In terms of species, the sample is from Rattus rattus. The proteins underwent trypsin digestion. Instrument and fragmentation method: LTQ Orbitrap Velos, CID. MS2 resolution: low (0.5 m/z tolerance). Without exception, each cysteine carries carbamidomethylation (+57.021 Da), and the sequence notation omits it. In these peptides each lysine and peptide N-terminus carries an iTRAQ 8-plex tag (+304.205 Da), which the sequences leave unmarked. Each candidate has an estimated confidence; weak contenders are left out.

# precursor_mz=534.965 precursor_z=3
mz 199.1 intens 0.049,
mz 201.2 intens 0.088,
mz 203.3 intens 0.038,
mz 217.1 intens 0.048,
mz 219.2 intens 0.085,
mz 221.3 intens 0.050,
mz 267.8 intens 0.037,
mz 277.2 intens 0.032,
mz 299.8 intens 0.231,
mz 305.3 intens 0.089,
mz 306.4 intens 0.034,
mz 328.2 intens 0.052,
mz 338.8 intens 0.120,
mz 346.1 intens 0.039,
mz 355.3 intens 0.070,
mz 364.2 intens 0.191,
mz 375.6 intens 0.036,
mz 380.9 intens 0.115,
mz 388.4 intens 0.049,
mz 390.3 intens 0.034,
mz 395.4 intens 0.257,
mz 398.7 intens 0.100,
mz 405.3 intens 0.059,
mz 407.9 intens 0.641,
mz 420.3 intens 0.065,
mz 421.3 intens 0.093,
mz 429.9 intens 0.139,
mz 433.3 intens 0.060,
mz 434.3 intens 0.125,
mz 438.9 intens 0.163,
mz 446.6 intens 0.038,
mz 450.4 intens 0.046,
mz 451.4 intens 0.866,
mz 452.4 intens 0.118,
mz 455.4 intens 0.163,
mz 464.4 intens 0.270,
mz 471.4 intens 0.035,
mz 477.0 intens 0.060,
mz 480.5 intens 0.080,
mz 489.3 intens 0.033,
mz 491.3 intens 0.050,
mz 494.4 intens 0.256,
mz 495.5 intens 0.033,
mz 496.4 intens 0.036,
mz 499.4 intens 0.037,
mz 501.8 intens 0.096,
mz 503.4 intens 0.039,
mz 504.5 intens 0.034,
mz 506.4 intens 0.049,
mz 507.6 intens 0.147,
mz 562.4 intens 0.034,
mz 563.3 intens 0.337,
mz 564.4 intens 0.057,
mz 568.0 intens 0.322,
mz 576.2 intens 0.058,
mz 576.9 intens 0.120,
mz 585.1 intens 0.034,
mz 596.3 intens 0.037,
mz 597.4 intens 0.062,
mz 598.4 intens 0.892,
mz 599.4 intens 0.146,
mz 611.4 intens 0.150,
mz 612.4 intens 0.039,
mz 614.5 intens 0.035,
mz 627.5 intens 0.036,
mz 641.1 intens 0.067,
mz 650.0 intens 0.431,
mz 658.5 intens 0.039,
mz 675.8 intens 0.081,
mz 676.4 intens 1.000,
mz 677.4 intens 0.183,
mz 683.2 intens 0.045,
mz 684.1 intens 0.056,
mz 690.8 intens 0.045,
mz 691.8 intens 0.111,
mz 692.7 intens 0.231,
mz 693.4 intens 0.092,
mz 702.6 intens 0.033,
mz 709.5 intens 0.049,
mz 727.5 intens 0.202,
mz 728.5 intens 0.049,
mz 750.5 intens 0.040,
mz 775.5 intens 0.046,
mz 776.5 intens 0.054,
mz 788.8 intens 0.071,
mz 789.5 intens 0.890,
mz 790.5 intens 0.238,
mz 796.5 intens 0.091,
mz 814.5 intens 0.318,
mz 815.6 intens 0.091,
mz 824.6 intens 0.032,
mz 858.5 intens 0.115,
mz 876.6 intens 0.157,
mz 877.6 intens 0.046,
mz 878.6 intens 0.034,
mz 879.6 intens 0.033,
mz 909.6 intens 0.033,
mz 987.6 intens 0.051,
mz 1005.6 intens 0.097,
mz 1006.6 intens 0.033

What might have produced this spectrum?
EEILSEM(ox)K
Conf.: 99%

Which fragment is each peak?
299.8 y2(2+), 364.2 y3(2+), 395.4 b4(2+), 398.7 y4-H2O(2+), 407.9 y4(2+), 429.9 b5-H2O(2+), 433.3 y1-H2O, 434.3 b1, 438.9 b5(2+), 451.4 y1, 452.4 y1 M+1, 455.4 y5-H2O(2+), 464.4 y5(2+), 494.4 b6-H2O(2+), 563.3 b2, 564.4 b2 M+1, 568.0 b7-H2O(2+), 598.4 y2, 599.4 y2 M+1, 676.4 b3, 677.4 b3 M+1, 709.5 y3-H2O, 727.5 y3, 728.5 y3 M+1, 789.5 b4, 790.5 b4 M+1, 814.5 y4, 815.6 y4 M+1, 876.6 b5, 877.6 b5 M+1, 987.6 b6-H2O, 1005.6 b6, 1006.6 b6 M+1

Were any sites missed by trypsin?
Zero.

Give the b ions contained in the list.
b1, b2, b3, b4, b5 and b6.

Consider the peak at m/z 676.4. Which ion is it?
For m/z 676.4, the assignment is b3: the first 3 residues (EEI), charge 1+.

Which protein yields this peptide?
APOBEC1 complementation factor (A1cf, Q923K9, Rattus norvegicus), residues 150 to 157 (shared; other genes: 1).